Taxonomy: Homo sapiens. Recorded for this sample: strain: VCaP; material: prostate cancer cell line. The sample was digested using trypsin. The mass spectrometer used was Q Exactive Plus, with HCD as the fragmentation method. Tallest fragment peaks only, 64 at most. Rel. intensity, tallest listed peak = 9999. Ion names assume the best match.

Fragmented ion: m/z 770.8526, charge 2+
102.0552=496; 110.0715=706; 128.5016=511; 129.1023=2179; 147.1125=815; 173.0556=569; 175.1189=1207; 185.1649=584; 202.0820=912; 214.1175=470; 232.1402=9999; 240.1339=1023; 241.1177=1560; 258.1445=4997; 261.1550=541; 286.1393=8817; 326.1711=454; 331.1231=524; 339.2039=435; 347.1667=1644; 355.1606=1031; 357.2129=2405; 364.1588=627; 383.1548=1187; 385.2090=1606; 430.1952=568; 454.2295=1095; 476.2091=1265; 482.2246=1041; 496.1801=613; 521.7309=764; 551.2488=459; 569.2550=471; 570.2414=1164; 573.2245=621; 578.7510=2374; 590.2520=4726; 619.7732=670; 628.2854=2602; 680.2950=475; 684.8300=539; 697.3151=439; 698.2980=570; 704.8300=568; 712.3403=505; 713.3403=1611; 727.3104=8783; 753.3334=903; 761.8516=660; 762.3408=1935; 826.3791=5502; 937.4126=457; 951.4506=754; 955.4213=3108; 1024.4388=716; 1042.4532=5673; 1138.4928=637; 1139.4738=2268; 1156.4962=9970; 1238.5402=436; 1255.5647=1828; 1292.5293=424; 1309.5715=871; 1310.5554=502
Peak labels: 175.12 = y1 +R | 232.14 = y2 +G | 347.17 = y3 +D | 476.21 = y4 +E | 590.25 = y5 +N | 727.31 = y6 +H | 826.38 = y7 +V | 955.42 = y8 +E | 1042.45 = y9 +S | 521.73 = y9++ | 1156.50 = y10 +N | 578.75 = y10++ | 1255.56 = y11 +V | 628.29 = y11++ | 684.83 = y12++ +L | 713.34 = y13++ +G | 173.06 = b2 +N(+0.98)G | 286.14 = b3 +L | 385.21 = b4 +V | 951.45 = b9 | 1309.57 = b12 +NED | 573.22 = y5-NH3 | 937.41 = y8-H2O | 1024.44 = y9-H2O | 1138.49 = y10-H2O | 1139.47 = y10-NH3 | 570.24 = y10-NH3++ | 1238.54 = y11-NH3 | 619.77 = y11-NH3++ | 704.83 = y13-NH3++ | 482.22 = b5-NH3 | 569.26 = b6-NH3 | 697.32 = b7-H2O | 698.30 = b7-NH3 | 1292.53 = b12-NH3 | 258.14 = a3 | 357.21 = a4 | 761.85 = parent-H2O++ | 762.34 = parent-NH3++ | 202.08 = internal NS | 214.12 = internal VN | 331.12 = internal NSE | 430.20 = internal VNSE | 496.18 = internal HNED | 102.06 = Imm-E | 110.07 = Imm-H
Top candidate: N(+0.98)GLVNSEVHNEDGR
Conf.: 99%
Lower-ranked matches: none
Mods: deamidation on N1 | Molecular formula: C61H97N21O26 | Calculated monoisotopic mass: 1539.6914 Da | Mass error: -0.5 ppm | Share of listed intensity explained: 87% | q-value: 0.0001 | Source protein: Transmembrane protein 106B (TMEM106B, Q9NUM4) | Location: 28-41 | Organism: Homo sapiens | Observed mass: 1539.691 Da